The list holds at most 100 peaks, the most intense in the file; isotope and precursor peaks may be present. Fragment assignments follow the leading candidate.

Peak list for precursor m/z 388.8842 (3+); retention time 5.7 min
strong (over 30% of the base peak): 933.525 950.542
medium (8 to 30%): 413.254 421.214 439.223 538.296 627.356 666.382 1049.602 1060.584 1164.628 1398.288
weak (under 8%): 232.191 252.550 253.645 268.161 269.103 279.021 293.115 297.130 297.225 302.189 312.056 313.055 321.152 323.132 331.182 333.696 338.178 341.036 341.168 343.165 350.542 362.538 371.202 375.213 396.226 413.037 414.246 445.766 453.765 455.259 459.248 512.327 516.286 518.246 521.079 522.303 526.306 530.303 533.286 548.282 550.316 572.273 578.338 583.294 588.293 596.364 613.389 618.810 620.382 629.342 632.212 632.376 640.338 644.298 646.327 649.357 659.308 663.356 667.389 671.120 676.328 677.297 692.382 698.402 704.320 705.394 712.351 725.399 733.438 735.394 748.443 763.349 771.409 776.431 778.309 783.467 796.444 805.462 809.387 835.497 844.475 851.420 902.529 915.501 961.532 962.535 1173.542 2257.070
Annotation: y(2)-NH3 (321.152) | y(5)++ (333.696) | y(2) (338.178) | b(3) (343.165) | y(8)+++ (350.542) | int. QRK (413.254) | b(7)++ (414.246) | y(3)-H2O (421.214) | y(3) (439.223) | int. VQRK (512.327) | y(8)-H2O++ (516.286) | y(4) (538.296) | b(5) (627.356) | y(5)-NH3 (649.357) | y(5) (666.382) | y(5) 13C (667.389) | y(6)-NH3 (805.462) | y(7)-NH3 (933.525) | y(7) (950.542) | y(8) (1049.602) | parent (1164.628)
Call: DVQRKVTYR 0.99
Molecular formula: C50H85N17O15; Matched intensity: 56%; Bonds covered: 7 of 8; Organism: Homo sapiens; Order not fixed by the main ion series: Y8-R9

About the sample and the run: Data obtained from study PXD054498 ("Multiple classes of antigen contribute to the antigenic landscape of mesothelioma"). The sample was obtained from Homo sapiens. Sample details: material: pleural effusion cells; clinical group: epithelioid malignant pleural mesothelioma; extract: HLA class I peptides (W6/32 immunoprecipitation). The peptides were measured without protease digestion. Analysis was carried out on Bruker Daltonics timsTOF series.